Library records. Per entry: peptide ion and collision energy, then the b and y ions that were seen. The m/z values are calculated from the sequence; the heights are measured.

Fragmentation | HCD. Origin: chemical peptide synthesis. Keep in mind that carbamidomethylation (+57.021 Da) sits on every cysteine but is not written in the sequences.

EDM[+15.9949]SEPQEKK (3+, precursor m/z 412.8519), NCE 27
138.1075[4.0] y2++|147.1128[11.0] y1|245.0768[2.0] b2|275.2078[11.0] y2|315.1845[100.0] y5++
379.7058[3.0] y6++|404.2504[10.0] y3|423.2218[40.0] y7++|496.7395[26.0] y8++|532.3090[4.0] y4
554.2530[13.0] y9++|629.3617[59.0] y5|758.4043[2.0] y6|845.4363[4.0] y7

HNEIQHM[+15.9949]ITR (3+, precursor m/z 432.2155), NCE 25
175.1190[13.1] y1|247.6215[3.3] b4++|252.1091[31.2] b2|268.6467[1.6] y4++|276.1666[16.4] y2
311.6508[6.6] b5++|337.1761[59.0] y5++|380.1803[85.3] b6++|381.1517[29.5] b3|389.2507[68.8] y3
401.2054[3.3] y6++|453.6980[44.3] b7++|457.7475[14.8] y7++|494.2358[49.2] b4|510.2400[6.6] b8++
522.2687[22.9] y8++|536.2861[67.2] y4|560.7639[4.9] b9++|579.2902[100.0] y9++|622.2944[83.6] b5
673.3450[37.7] y5|759.3533[3.3] b6|801.4036[9.8] y6|914.4877[1.6] y7

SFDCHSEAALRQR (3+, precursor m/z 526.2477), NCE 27
175.1190[1.0] y1|235.1077[11.0] b2|350.1347[6.0] b3|357.7221[8.0] y6++|422.2434[2.0] y7++
465.7594[15.0] y8++|510.1653[1.0] b4|534.2889[24.0] y9++|614.3042[29.0] y10++|647.2242[2.0] b5
671.8177[100.0] y11++|745.3519[3.0] y12++|863.2988[2.0] b7

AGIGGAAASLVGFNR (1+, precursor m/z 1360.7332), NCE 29
175.1190[100.0] y1|493.2518[64.0] y4|498.2671[19.0] b7|569.3042[43.0] b8|592.3202[27.0] y5
656.3362[59.0] b9|769.4203[55.0] b10|792.4363[21.0] y7|863.4734[36.0] y8|868.4887[66.0] b11
925.5101[34.0] b12|1062.5691[24.0] y11|1072.5786[24.0] b13|1186.6215[42.0] b14

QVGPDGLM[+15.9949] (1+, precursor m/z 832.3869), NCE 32
166.0532[53.0] y1|228.1343[9.0] b2|279.1373[22.0] y2|336.1588[19.0] y3|548.2385[52.0] y5
605.2599[100.0] y6|667.3409[10.0] b7

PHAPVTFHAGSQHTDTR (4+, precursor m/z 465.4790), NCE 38
175.1190[11.0] y1|235.1190[61.0] b2|276.1666[100.0] y2|306.1561[13.0] b3|315.1537[3.0] y5++
370.5076[1.0] y10+++|391.1936[7.0] y3|451.2097[2.0] y8++|453.2130[3.0] y12+++|486.7283[3.0] y9++
492.2412[15.0] y4|555.2578[9.0] y10++|629.3002[13.0] y5|679.3158[3.0] y12++|750.3933[3.0] b7
757.3588[1.0] y6|844.3907[2.0] y7|901.4122[16.0] y8|972.4493[17.0] y9|1109.5083[3.0] y10

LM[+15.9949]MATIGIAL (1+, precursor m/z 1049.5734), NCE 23
261.1267[5.4] b2|392.1672[6.5] b3|463.2043[15.1] b4|486.3286[8.6] y5|564.2520[26.9] b5
587.3763[14.0] y6|658.4134[3.2] y7|677.3361[62.4] b6|734.3575[43.0] b7|789.4539[8.6] y8
847.4416[100.0] b8|918.4787[63.4] b9

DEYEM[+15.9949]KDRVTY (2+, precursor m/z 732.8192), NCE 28
182.0812[12.0] y1|245.0768[73.0] b2|283.1288[30.0] y2|382.1973[2.0] y3|408.1401[32.0] b3
464.7315[12.0] y7++|529.2527[16.0] y8++|537.1827[21.0] b4|538.2984[30.0] y4|542.2242[43.0] b8++
591.7584[37.0] b9++|610.7844[100.0] y9++|642.2823[52.0] b10++|653.3253[46.0] y5|675.3057[37.0] y10++
684.2181[5.0] b5|781.4203[43.0] y6|927.3400[8.0] b7|928.4557[31.0] y7|1057.4983[27.0] y8
1083.4412[6.0] b8|1182.5095[7.0] b9|1220.5616[10.0] y9

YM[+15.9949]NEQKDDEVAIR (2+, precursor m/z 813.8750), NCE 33
175.1190[42.8] y1|288.2030[12.7] y2|311.1060[36.5] b2|359.2401[36.5] y3|425.1489[14.3] b3
458.3085[28.6] y4|473.2536[3.2] y8++|537.2829[4.8] y9++|554.1915[19.0] b4|587.3511[50.8] y5
601.8042[6.3] y10++|658.8257[57.1] y11++|682.2501[6.3] b5|702.3781[42.8] y6|732.3434[27.0] y12++
817.4050[100.0] y7|925.3720[3.2] b7|945.5000[85.7] y8|1040.3989[7.9] b8|1073.5586[58.7] y9
1169.4415[3.2] b9|1202.6012[25.4] y10|1268.5100[1.6] b10|1316.6440[47.6] y11

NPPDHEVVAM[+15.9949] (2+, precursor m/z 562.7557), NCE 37
166.0532[100.0] y1|212.1030[5.0] b2|237.0903[62.0] y2|309.1557[2.0] b3|336.1588[4.0] y3
345.6457[3.0] b6++|395.1799[3.0] b7++|561.2416[3.0] b5|690.2842[13.0] b6|789.3526[17.0] b7
888.4210[10.0] b8|913.4084[4.0] y8|959.4581[5.0] b9

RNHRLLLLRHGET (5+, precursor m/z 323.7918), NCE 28
120.0655[37.0] y1|188.7753[8.0] b4+++|204.6087[3.0] b3++|226.4700[4.0] b5+++|264.1647[7.0] b6+++
271.1513[10.0] b2|282.6593[28.0] b4++|301.8594[2.0] b7+++|339.2013[15.0] b5++|391.5877[100.0] b9+++
395.7434[37.0] b6++|408.2102[2.0] b3|413.2325[2.0] y7++|437.2740[35.0] b10+++|452.2854[28.0] b7++
456.2812[36.0] b11+++|508.8274[18.0] b8++|586.8780[16.0] b9++